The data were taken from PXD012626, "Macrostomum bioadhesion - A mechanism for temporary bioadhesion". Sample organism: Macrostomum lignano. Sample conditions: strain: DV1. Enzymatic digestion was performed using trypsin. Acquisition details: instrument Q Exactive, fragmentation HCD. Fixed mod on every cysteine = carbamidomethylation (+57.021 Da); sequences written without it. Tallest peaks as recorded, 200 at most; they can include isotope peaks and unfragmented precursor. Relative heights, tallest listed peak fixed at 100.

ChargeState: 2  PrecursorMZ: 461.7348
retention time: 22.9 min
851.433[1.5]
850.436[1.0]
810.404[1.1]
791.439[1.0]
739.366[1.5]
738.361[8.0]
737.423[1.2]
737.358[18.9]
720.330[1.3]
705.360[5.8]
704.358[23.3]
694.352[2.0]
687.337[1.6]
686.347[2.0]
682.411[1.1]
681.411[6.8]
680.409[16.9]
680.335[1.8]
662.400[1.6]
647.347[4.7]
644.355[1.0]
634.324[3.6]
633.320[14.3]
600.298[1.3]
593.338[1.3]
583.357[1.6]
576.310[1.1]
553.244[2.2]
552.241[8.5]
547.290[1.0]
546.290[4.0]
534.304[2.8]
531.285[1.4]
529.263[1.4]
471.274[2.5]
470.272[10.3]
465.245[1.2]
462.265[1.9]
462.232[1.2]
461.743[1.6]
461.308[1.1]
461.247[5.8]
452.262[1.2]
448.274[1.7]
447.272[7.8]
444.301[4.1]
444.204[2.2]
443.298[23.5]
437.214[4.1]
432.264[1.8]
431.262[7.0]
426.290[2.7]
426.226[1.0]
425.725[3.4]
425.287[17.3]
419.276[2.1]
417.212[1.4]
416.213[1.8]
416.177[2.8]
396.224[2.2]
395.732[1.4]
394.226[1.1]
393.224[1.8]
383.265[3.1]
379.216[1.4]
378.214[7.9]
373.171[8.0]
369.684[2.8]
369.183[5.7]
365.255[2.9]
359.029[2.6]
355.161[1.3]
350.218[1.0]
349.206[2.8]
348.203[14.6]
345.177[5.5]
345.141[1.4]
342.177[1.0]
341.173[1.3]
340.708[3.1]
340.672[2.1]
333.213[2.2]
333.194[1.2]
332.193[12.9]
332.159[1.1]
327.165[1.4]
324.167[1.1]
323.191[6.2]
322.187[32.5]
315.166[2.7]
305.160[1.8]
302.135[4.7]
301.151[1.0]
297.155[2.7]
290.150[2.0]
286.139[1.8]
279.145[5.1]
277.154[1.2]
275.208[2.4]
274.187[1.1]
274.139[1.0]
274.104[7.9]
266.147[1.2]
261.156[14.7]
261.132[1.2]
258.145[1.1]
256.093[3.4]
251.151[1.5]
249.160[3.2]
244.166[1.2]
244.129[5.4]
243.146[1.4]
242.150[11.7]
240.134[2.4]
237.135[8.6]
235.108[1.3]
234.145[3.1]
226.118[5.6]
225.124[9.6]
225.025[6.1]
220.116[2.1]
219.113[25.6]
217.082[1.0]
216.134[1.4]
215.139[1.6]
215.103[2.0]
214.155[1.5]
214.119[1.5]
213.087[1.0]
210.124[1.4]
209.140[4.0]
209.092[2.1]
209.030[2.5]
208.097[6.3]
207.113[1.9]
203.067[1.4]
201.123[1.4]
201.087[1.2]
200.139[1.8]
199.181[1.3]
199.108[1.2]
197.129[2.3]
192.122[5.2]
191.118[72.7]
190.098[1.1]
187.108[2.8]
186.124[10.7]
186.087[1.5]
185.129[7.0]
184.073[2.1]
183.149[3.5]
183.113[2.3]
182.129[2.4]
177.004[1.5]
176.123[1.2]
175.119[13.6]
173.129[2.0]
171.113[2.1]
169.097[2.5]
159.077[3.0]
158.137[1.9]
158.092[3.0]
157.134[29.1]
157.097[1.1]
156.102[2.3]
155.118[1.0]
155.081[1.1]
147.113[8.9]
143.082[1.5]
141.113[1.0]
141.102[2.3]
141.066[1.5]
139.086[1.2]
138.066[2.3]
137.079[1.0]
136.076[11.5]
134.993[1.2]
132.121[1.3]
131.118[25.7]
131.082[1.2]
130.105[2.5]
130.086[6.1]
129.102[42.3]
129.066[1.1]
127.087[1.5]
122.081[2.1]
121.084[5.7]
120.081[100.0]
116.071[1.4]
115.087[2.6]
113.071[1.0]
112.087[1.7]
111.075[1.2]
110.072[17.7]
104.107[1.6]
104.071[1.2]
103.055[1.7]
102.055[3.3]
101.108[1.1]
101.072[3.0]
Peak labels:
147.113 y1 +K
261.156 y2 +N
332.193 y3 +A
431.262 y4 +V
216.134 y4++
546.290 y5 +D
633.320 y6 +S
704.358 y7 +A
851.433 y8 +F
219.113 b2 +AF
290.150 b3 +A
129.102 y1-H2O
130.086 y1-NH3
243.146 y2-H2O
244.129 y2-NH3
315.166 y3-NH3
529.263 y5-NH3
686.347 y7-H2O
687.337 y7-NH3
191.118 a2
256.093 internal ASD-H2O
274.104 internal ASD
286.139 internal DVA
302.135 internal SDV
373.171 internal ASDV
101.108 immonium K
120.081 immonium F
121.084 immonium F isotope
130.105 y1-H2O isotope
192.122 a2 isotope
220.116 b2 isotope
333.194 y3 isotope
432.264 y4 isotope
547.290 y5 isotope
634.324 y6 isotope
705.360 y7 isotope
Rank 1: AFASDVANK
Estimated confidence: very high
Molecular formula: C40H63N11O14 | Error: -0.6 ppm | Matched intensity: 40% | Bonds covered: 8 of 8 | Precursor neutral mass: 921.455 Da